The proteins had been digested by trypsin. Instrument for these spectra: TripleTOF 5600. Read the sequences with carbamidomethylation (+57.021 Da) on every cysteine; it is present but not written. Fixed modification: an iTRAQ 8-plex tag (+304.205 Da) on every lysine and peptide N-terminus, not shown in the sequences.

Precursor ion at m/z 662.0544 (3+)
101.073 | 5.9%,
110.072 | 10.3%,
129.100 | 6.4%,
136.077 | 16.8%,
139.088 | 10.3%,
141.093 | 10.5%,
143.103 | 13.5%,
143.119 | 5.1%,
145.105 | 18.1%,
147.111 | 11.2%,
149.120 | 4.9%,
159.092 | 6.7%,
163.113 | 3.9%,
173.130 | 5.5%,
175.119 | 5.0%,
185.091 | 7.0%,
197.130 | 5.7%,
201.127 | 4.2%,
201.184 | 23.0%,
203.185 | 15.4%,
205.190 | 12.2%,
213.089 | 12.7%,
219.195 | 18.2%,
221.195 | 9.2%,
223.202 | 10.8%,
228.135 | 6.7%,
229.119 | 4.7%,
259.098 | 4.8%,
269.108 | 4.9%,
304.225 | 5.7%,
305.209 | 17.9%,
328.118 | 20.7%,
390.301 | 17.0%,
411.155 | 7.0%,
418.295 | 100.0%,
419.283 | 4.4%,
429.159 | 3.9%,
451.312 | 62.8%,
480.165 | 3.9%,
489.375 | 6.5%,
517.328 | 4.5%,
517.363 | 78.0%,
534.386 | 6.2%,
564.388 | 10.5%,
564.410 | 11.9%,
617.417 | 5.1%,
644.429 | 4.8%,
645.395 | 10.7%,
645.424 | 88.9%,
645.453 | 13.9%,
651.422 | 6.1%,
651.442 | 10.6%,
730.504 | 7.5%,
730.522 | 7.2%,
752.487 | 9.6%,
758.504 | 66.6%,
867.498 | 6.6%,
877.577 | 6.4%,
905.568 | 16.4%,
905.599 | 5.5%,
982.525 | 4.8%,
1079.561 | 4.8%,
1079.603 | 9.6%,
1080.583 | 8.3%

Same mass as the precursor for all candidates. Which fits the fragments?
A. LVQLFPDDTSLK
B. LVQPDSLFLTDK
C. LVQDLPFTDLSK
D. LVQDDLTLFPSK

The answer is LVQLFPDDTSLK, option A. Matching the b and y ions to the spectrum gives 12 for A, 4 for B, 6 for C and 4 for D.

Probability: 99%
Assigned peaks: 418.295 b1, 645.424 b3, 517.363 b2, 758.504 b4, 451.312 y1, 305.209 whole tag, 390.301 a1, 905.568 b5, 564.410 y2, 651.442 y3, 752.487 y4, 1079.603 y7, 228.135 int. VQ, 867.498 y5, 489.375 a2, 877.577 a5, 617.417 a3, 982.525 y6, 429.159 int. PDDT